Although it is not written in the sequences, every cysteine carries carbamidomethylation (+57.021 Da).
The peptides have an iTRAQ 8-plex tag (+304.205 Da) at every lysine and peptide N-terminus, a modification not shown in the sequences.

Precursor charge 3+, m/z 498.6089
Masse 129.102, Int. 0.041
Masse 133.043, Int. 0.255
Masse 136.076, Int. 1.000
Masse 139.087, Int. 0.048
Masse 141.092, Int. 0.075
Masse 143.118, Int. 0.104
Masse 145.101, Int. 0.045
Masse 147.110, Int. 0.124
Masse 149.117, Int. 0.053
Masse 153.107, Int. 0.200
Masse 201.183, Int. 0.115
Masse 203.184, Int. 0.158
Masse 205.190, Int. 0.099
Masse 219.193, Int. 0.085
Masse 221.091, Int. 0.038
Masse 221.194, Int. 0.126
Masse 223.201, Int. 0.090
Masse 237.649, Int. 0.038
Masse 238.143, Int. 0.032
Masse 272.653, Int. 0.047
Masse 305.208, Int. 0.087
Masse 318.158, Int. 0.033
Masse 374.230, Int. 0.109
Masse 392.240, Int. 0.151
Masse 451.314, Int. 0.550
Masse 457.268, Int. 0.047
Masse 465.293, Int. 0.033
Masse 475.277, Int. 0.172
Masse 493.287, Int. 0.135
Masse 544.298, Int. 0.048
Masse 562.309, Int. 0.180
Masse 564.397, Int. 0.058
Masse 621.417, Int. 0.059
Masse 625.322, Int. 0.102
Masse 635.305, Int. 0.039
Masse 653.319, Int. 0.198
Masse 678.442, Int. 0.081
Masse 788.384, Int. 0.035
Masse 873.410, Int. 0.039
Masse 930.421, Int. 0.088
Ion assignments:
ion	m/z
y1 +K	451.31
y2 +I	564.40
y3 +G	621.42
y4 +G	678.44
b1 +S	392.24
b2 +T	493.29
b3 +C	653.32
b5 +YG	873.41
b6 +G	930.42
b2-18	475.28
b3-18	635.31
a2	465.29
a3	625.32
internal YG	221.09
immonium C(cam)	133.04
immonium Y	136.08
whole tag	305.21
Proposed sequence: STCYGGIK - 0.99
Modified residues: only the fixed ones
Elemental formula: C51[13C]14H108N16[15N]2O19S
Theoretical neutral mass: 1492.8169 Da
Mass error: -8.1 ppm
Matched intensity: 62%
Cleavages seen: 7 of 7

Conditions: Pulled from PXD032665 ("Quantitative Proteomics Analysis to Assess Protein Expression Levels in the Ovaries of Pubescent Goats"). Species: Capra hircus. The sample was digested using trypsin. Acquisition instrument: Q Exactive HF.